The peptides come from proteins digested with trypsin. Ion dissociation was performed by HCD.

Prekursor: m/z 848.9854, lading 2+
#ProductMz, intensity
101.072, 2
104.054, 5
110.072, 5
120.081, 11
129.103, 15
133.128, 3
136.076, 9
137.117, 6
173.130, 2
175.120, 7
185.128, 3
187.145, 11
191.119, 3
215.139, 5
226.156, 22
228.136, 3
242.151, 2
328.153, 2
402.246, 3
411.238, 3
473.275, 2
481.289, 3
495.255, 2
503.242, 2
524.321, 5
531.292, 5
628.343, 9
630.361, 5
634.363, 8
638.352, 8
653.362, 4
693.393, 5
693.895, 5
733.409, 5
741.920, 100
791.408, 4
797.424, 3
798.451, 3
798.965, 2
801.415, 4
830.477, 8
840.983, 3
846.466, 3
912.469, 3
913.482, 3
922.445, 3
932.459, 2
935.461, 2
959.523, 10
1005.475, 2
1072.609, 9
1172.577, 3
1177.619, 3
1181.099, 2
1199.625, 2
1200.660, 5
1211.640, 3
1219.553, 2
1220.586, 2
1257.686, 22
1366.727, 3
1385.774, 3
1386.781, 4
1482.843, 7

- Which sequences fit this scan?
  #1 TLPKGQLESIVENIR, 99%

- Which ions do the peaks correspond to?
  {"175.120": "y1 +R", "402.246": "y3 +NI", "531.292": "y4 +E", "630.361": "y5 +V", "830.477": "y7 +SI", "959.523": "y8 +E", "1072.609": "y9 +L", "1200.660": "y10 +Q", "1257.686": "y11 +G", "1385.774": "y12 +K", "693.393": "y12^2+", "1482.843": "y13 +P", "741.920": "y13^2+", "798.451": "y14^2+ +L", "215.139": "b2 +TL", "733.409": "y13-NH3^2+", "187.145": "a2", "226.156": "int(PK)", "228.136": "int(NI)", "242.151": "int(QL)", "411.238": "int(PKGQ)", "524.321": "int(PKGQL)", "653.362": "int(PKGQLE)", "101.072": "Imm-Q", "693.895": "y12^2+ 13C", "1386.781": "y12 13C"}